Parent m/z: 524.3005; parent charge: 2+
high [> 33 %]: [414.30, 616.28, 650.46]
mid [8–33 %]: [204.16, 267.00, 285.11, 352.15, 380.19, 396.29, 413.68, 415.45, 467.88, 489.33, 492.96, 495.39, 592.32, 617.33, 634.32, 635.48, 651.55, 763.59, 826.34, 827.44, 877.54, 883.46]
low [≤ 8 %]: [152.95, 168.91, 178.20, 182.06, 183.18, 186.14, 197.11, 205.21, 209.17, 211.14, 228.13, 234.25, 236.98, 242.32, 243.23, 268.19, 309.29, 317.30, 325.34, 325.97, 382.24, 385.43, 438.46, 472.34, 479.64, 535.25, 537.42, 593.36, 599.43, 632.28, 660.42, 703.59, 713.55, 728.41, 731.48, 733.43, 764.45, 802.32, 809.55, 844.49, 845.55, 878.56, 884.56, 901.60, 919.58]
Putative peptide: (ac)-AGNIHVPIGK
Assignment confidence: 0.90
Not ruled out: none
Mass error: -0.8 ppm; Bond coverage: 9 of 9; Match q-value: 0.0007; Organism: Bacillus subtilis; Neutral mass: 1046.586 Da; Order taken from the database: none
Ion assignments:
186.14	y2-H2O
204.16	y2
267.00	b3-H2O
285.11	b3
317.30	y3
380.19	b4-H2O
382.24	y7(2+)
396.29	y4-H2O
414.30	y4
415.45	y4 iso1
467.88	y9(2+)
495.39	y5-H2O
535.25	b5
616.28	b6-H2O
634.32	b6
635.48	b6 iso1
650.46	y6
651.55	y6 iso1
713.55	b7-H2O
763.59	y7
764.45	y7 iso1
844.49	b8
877.54	y8
878.56	y8 iso1
883.46	b9-H2O
901.60	b9

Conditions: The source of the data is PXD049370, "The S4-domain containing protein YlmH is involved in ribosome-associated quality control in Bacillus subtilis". Sampled organism(s): Bacillus subtilis subsp. subtilis str. 168. FLAG-tagged protein pulled down with anti-FLAG M2 beads from LB-grown cells, SDS-PAGE, in-gel trypsin digestion, C18 cleanup; Easy-nLC 1200, 50 cm C18 column, 60 min gradient, Q Exactive Plus, HCD, label-free. Sample conditions: strain: 168; material: cells; medium: LB; extract: anti-FLAG affinity pull-down, in-gel tryptic digest. For digestion, trypsin was used. The instrument used was Q Exactive Plus. Expect fragment mass errors of up to 0.5 m/z.